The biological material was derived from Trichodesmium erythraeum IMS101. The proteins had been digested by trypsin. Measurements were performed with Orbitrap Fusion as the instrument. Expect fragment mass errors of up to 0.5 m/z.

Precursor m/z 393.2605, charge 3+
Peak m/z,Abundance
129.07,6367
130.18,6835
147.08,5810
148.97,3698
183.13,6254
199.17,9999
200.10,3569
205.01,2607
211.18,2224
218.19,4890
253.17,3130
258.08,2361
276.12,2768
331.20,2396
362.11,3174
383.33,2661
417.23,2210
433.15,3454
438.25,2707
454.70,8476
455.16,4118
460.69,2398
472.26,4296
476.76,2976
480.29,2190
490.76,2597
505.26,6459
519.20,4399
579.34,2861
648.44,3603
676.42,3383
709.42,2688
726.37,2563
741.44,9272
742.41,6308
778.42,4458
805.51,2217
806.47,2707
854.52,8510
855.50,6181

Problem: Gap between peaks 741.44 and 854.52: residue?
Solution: The spacing of 113.08 matches leucine or isoleucine (L/I), whose residue mass is 113.08.

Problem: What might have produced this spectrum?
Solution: ILPLLRPVEK
Est. probability: 99%

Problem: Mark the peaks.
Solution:
y1	147.08
y2	276.12
y4	472.26
y6	741.44
y7	854.52
y8(2+)	476.76
y1-H2O	129.07
y2-H2O	258.08
a2	199.17